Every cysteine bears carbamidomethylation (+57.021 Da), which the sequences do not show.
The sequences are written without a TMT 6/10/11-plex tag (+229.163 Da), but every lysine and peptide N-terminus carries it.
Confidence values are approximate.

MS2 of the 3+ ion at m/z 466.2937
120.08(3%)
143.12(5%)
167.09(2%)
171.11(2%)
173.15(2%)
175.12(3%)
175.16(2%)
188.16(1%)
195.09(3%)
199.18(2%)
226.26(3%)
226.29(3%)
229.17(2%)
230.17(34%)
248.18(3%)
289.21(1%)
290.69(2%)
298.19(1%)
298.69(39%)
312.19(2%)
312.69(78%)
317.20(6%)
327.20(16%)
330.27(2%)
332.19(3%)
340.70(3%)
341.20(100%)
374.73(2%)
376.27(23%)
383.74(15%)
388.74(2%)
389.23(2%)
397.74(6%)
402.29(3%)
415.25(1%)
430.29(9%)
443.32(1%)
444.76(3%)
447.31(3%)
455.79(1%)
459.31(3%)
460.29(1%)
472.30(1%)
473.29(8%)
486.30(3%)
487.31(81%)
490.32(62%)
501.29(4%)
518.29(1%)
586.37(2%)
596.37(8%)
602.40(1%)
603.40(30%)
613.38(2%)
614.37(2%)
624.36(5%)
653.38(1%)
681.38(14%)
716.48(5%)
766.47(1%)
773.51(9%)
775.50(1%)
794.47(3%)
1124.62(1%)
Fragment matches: y1 +K (376.27); y2 +N (490.32); y3 +I (603.40); y4 +L (716.48); y5 +G (773.51); y6^2+ +H (455.79); b1 +S (317.20); b2 +L (430.29); b3 +G (487.31); b4 +H (624.36); b4^2+ (312.69); b5 +G (681.38); b5^2+ (341.20); b6 +L (794.47); b6^2+ (397.74); y2-18 (472.30); y2-17 (473.29); y3-17 (586.37); b5-18^2+ (332.19); b6-18^2+ (388.74); a1 (289.21); a2 (402.29); a3 (459.31); a4 (596.37); p-18^3+ (460.29); internal-LG-28 (143.12); internal-GH-28 (167.09); internal-LG (171.11); internal-GH (195.09); intact tag (230.17)
First choice: SLGHGLINK (near certain)
Chemical formula: C57[13C]8H111N15[15N]2O16 | Explained intensity: 79% | Cleavages seen: 8 of 8 | Protein: WD repeat-containing protein 36 (WDR36, Q8NI36) | Residues: 361-369 | Order taken from the database: none

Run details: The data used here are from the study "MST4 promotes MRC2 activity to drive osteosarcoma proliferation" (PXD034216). The sample is from Homo sapiens. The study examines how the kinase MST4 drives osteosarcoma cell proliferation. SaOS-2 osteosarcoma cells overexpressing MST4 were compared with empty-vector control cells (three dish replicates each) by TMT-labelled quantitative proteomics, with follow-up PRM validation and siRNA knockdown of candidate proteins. Enzyme: trypsin. Tandem mass spectra were obtained on Orbitrap Fusion by means of HCD fragmentation.